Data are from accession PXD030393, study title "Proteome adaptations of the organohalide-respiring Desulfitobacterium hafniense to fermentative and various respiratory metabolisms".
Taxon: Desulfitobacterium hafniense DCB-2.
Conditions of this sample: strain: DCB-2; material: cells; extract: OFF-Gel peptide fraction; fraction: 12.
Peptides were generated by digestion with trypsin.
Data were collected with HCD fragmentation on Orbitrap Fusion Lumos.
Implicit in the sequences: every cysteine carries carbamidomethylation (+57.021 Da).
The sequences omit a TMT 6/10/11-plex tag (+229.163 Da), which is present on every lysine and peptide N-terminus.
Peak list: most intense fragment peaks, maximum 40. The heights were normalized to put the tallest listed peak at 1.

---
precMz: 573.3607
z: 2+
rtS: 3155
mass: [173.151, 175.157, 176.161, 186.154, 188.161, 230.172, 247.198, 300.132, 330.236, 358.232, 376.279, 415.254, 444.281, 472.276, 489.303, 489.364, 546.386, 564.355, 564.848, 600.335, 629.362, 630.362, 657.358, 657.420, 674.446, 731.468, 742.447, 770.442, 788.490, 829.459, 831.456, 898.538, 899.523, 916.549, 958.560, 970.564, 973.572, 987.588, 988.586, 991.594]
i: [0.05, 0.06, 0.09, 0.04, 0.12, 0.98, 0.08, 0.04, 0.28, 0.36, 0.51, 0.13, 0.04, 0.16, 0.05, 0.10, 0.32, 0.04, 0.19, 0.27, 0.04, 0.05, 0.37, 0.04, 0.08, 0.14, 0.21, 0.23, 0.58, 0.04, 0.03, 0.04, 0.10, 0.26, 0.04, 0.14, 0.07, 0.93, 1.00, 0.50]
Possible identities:
* QGGQGIK, probability 99%
Modifications: only the fixed ones | Theoretical neutral mass: 1144.6970 Da | Bonds covered: 6 of 6 | Taxon: Desulfitobacterium hafniense | Observed mass: 1144.707 Da | Order not fixed by the main ion series: none
Peak identities: 376.279 (y1); 489.364 (y2); 546.386 (y3); 674.446 (y4); 731.468 (y5); 788.490 (y6); 358.232 (b1); 415.254 (b2); 472.276 (b3); 600.335 (b4); 657.358 (b5); 770.442 (b6); 657.420 (y4-17); 330.236 (a1); 444.281 (a3); 629.362 (a5); 742.447 (a6); 564.355 (p-18(2+)); 564.848 (p-17(2+)); 300.132 (internal-GGQG); 230.172 (intact tag)